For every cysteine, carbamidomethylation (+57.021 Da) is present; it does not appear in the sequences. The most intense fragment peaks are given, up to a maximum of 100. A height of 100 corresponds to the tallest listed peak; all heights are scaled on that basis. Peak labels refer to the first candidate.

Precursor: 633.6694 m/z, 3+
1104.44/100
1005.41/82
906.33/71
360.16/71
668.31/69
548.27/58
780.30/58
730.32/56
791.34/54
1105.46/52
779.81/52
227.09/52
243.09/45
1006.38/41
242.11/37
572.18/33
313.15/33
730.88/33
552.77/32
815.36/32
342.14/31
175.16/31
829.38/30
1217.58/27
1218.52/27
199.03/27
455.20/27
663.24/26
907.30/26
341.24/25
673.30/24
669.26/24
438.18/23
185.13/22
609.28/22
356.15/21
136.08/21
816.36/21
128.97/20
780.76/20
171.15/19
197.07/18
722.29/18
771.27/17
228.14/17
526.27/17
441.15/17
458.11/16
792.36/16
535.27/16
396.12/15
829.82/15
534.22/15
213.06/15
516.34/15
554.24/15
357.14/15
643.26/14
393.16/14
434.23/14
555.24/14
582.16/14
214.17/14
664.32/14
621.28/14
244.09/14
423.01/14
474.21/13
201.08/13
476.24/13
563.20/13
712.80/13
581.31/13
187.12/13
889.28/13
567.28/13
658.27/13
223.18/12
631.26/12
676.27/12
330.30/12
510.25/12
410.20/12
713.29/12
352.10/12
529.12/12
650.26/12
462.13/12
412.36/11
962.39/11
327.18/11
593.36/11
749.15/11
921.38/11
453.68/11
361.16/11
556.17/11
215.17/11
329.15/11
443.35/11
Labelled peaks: 128.97 = b2, 175.16 = y1, 242.11 = b3, 341.24 = b4, 360.16 = y3-NH3, 361.16 = y3-NH3 M+1, 396.12 = y7++, 453.68 = y8++, 526.27 = a6, 548.27 = y5, 552.77 = y10++, 554.24 = b6, 609.28 = y11++, 663.24 = y6, 673.30 = y12++, 676.27 = b13++, 730.32 = y13++, 780.30 = y14++, 791.34 = y7, 792.36 = y7 M+1, 829.38 = y15++, 889.28 = y8-NH3, 906.33 = y8, 907.30 = y8 M+1, 1005.41 = y9, 1006.38 = y9 M+1, 1104.44 = y10, 1105.46 = y10 M+1, 1217.58 = y11
Candidate: AGIVVNQIVVDKDGNSDR (very high, 99%)
Modified residues: none; Formula: C79H135N25O29; Mass error: +0.3 ppm; Share of listed intensity explained: 45%; Backbone bonds with an ion: 13 of 17; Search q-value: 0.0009; From protein: Arsenite-activated ATPase ArsA (Tery_2327, Q112M5); Species: Trichodesmium erythraeum; Observed mass: 1897.986 Da; Specificity: one end was not made by the enzyme; Residues whose order the peaks leave open: A1-G2, G14-D17

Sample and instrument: Sample from Trichodesmium erythraeum IMS101. Digestion protease: trypsin. These spectra were measured on Orbitrap Fusion. The fragment scans are low resolution (about ±0.5 m/z).